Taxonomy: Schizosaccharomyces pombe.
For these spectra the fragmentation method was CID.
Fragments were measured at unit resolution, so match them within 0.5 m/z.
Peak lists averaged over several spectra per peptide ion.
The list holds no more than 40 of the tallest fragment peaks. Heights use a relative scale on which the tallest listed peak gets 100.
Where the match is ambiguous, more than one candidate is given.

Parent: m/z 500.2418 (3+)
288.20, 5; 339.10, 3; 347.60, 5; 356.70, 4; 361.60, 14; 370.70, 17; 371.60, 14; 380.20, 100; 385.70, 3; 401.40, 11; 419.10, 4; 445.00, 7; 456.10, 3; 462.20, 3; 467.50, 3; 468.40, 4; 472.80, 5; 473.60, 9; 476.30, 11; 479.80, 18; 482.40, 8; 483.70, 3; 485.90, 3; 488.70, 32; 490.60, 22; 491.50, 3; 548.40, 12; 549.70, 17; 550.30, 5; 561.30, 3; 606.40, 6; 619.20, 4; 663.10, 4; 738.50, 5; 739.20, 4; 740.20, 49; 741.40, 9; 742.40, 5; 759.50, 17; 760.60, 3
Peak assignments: y2 288.20, b6-H2O++ 361.60, b6++ 370.70, y6++ 380.20, y3 401.40, b8++ 476.30, y4 548.40, b9++ 549.70, b10++ 606.40, b6 740.20, y6 759.50, y6 isotope 760.60
Best candidate: C[Carbamidomethyl]HPDTEPNFLLR
Estimated probability: 0.99
Modifications: carbamidomethylation on C1
Elemental formula: C65H99N19O20S
Share of listed intensity explained: 57%
Cleavages seen: 4 of 11
Protein: Putative monoglyceride lipase (mgl1, O94305)
Organism: Schizosaccharomyces pombe
Order taken from the database: C1-E6, P7-N8, L11-R12